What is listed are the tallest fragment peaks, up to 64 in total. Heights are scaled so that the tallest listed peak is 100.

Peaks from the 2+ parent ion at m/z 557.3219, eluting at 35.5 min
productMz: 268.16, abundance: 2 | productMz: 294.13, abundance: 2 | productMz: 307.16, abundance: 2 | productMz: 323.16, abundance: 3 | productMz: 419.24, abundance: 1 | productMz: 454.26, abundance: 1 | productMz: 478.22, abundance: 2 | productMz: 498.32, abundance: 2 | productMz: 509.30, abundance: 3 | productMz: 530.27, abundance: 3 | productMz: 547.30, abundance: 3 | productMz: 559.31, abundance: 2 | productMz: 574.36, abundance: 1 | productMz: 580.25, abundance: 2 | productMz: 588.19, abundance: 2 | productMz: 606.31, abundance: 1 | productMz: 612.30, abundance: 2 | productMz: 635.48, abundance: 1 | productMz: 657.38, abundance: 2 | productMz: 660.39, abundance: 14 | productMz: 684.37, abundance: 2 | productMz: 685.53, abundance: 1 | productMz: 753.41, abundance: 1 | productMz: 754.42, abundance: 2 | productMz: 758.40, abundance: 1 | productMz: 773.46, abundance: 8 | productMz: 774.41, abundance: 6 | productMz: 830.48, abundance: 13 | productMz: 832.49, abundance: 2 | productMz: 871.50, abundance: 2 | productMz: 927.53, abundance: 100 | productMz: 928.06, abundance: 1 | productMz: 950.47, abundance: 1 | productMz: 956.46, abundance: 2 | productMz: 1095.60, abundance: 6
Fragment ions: y8 927.53, y5 660.39, y7 830.48, y6 773.46, y4-NH3 530.27, y4 547.30, int PGLLQ 509.30, int PGL 268.16, b5 454.26, y3 419.24
Peptide call: SVPGLLQLMR
Confidence: 0.99
Modified residues: none
Matched intensity: 75%
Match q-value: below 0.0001
From protein: Flavin-containing monooxygenase (PDIGIT_LOCUS897, A0A9W4U2Z8)
Position in protein: 277-286
Neutral mass: 1112.629 Da
Order not fixed by the main ion series: S1-V2, L8-R10

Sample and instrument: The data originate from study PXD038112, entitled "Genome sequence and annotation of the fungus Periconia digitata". Sampled organism(s): Periconia digitata. Sample details: strain: Y3 (CNCM I-4278); material: mycelium. Enzymatic digestion was performed using trypsin. Recorded on timsTOF Pro.